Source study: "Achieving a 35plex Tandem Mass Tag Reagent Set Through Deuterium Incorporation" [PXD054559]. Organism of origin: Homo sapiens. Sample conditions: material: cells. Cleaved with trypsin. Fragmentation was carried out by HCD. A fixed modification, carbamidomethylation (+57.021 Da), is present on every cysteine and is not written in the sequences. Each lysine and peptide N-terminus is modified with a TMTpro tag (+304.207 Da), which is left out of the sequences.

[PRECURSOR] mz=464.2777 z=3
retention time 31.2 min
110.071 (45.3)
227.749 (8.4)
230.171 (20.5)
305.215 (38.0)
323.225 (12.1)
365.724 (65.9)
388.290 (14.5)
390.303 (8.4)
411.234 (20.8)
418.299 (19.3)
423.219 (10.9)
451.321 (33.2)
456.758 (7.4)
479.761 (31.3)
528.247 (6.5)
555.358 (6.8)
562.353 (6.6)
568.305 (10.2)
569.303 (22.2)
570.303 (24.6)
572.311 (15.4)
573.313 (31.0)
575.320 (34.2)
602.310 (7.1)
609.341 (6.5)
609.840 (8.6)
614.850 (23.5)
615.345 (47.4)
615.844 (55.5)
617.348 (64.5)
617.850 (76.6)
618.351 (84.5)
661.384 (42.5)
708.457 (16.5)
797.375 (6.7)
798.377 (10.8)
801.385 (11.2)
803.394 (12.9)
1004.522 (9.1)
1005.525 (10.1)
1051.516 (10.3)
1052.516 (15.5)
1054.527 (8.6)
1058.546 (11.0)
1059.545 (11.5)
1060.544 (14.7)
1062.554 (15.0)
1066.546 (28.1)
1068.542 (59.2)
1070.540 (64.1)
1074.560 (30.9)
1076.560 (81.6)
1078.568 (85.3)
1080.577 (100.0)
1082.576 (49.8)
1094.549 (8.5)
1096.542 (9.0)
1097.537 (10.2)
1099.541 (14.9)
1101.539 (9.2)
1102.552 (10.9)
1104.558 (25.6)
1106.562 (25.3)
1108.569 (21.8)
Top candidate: LQDELVTLR
Reliability: 60%
Other contenders: another sequence or form, 40%
Peak annotations:
ion	m/z
y6^2+	365.724
b1	418.299
b3	661.384
a1	390.303
cleaved tag	305.215